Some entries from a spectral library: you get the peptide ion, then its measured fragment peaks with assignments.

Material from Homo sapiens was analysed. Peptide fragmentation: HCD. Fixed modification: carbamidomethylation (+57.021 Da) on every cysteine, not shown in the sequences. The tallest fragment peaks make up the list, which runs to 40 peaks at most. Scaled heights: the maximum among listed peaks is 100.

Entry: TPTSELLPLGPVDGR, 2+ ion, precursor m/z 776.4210
m/z: 110.071 | rel_int: 10 / m/z: 166.061 | rel_int: 14 / m/z: 171.113 | rel_int: 6 | id: a2 / m/z: 199.107 | rel_int: 7 | id: b2 / m/z: 223.155 | rel_int: 13
m/z: 232.140 | rel_int: 15 | id: y2 / m/z: 234.123 | rel_int: 15 / m/z: 239.114 | rel_int: 7 / m/z: 251.150 | rel_int: 76 / m/z: 272.171 | rel_int: 8
m/z: 334.187 | rel_int: 6 / m/z: 352.197 | rel_int: 14 / m/z: 415.182 | rel_int: 6 | id: int PTSE / m/z: 442.276 | rel_int: 6 / m/z: 498.219 | rel_int: 8 | id: b5-H2O
m/z: 516.229 | rel_int: 9 | id: b5 / m/z: 528.263 | rel_int: 5 | id: int PTSEL / m/z: 586.813 | rel_int: 30 / m/z: 589.345 | rel_int: 9 / m/z: 595.818 | rel_int: 24
m/z: 600.310 | rel_int: 8 | id: y6 / m/z: 601.315 | rel_int: 9 | id: a6 / m/z: 611.302 | rel_int: 8 | id: b6-H2O / m/z: 629.313 | rel_int: 17 | id: b6 / m/z: 634.842 | rel_int: 5
m/z: 643.355 | rel_int: 46 / m/z: 652.361 | rel_int: 18 / m/z: 702.430 | rel_int: 6 / m/z: 724.388 | rel_int: 9 | id: b7-H2O / m/z: 742.397 | rel_int: 8 | id: b7
m/z: 789.461 | rel_int: 19 / m/z: 810.445 | rel_int: 100 | id: y8 / m/z: 923.531 | rel_int: 21 | id: y9 / m/z: 952.524 | rel_int: 34 / m/z: 1035.562 | rel_int: 16
m/z: 1036.605 | rel_int: 14 | id: y10 / m/z: 1037.624 | rel_int: 6 / m/z: 1053.571 | rel_int: 90 / m/z: 1252.687 | rel_int: 7 | id: y12 / m/z: 1353.748 | rel_int: 5
Probability correct: 99%

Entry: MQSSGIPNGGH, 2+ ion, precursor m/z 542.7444
m/z: 101.071 | rel_int: 9 | id: imm(Q) / m/z: 102.055 | rel_int: 8 / m/z: 104.053 | rel_int: 57 | id: imm(M) / m/z: 110.072 | rel_int: 76 | id: imm(H) / m/z: 129.102 | rel_int: 4
m/z: 130.086 | rel_int: 4 / m/z: 134.111 | rel_int: 4 / m/z: 136.076 | rel_int: 12 / m/z: 137.104 | rel_int: 14 / m/z: 137.116 | rel_int: 10
m/z: 147.112 | rel_int: 8 / m/z: 149.074 | rel_int: 36 / m/z: 155.127 | rel_int: 10 / m/z: 156.077 | rel_int: 22 | id: y1 / m/z: 166.061 | rel_int: 4
m/z: 170.118 | rel_int: 24 / m/z: 187.145 | rel_int: 20 / m/z: 199.071 | rel_int: 9 / m/z: 210.025 | rel_int: 6 / m/z: 227.066 | rel_int: 8
m/z: 243.080 | rel_int: 14 | id: b2-NH3 / m/z: 260.107 | rel_int: 23 | id: b2 / m/z: 270.120 | rel_int: 11 | id: y3 / m/z: 273.133 | rel_int: 4 / m/z: 284.103 | rel_int: 7
m/z: 301.129 | rel_int: 18 / m/z: 384.162 | rel_int: 4 | id: y4 / m/z: 463.204 | rel_int: 4 / m/z: 464.188 | rel_int: 12 | id: y5-NH3 / m/z: 477.260 | rel_int: 10
m/z: 479.925 | rel_int: 13 / m/z: 481.215 | rel_int: 100 | id: y5 / m/z: 485.718 | rel_int: 4 / m/z: 587.783 | rel_int: 9 / m/z: 602.360 | rel_int: 4
m/z: 606.352 | rel_int: 10 / m/z: 651.327 | rel_int: 8 | id: y7 / m/z: 719.375 | rel_int: 10 / m/z: 738.343 | rel_int: 8 / m/z: 825.379 | rel_int: 24 | id: y9
Probability correct: 99%